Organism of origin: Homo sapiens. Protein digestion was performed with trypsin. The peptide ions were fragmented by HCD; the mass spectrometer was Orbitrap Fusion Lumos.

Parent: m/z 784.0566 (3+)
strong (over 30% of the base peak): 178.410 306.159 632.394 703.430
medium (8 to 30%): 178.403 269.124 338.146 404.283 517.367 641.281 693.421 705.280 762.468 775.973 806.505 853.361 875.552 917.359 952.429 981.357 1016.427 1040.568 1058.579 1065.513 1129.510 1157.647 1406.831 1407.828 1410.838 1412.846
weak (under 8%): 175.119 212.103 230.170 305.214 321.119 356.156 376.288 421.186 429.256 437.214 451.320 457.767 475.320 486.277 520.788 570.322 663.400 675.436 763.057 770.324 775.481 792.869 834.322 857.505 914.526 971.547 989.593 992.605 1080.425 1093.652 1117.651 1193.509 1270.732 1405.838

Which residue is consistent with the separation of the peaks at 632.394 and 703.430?
A gap of 71.036 fits alanine (A), residue mass 71.037.

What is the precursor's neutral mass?
The m/z less the proton mass (1.00728), all multiplied by 3, is 2349.148 Da.

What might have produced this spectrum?
(tmtpro)-VLDAPGGGSVLVM(ox)EHM(ox)DMR
Posterior probability: 99%
Lower-ranked matches: none

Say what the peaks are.
y1 175.119, internal PGG 212.103, internal PGGG 269.124, tag ion 305.214, y2 306.159, internal PGGGS 356.156, a1 376.288, b1 404.283, y3 421.186, b2 517.367, b3 632.394, y5-CH4SO 641.281, a4 675.436, b4 703.430, y5 705.280, y6-CH4SO 770.324, y6 834.322, b6 857.505, b7 914.526, y7-CH4SO 917.359, b8 971.547, y7 981.357, y8-CH4SO 1016.427, b9-H2O 1040.568, b9 1058.579, y8 1080.425, y9-CH4SO 1129.510, b10 1157.647, y9 1193.509, b11 1270.732

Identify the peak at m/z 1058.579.
That peak, m/z 1058.579, is b9: the first 9 residues (VLDAPGGGS), charge 1+.

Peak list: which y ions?
y1, y2, y3, y5, y6, y7, y8 and y9.

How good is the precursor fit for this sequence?
The m/z should be 784.0557 in theory, so the error is +1.2 ppm.

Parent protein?
Ketosamine-3-kinase (FN3KRP, Q9HA64), residues 76 to 94.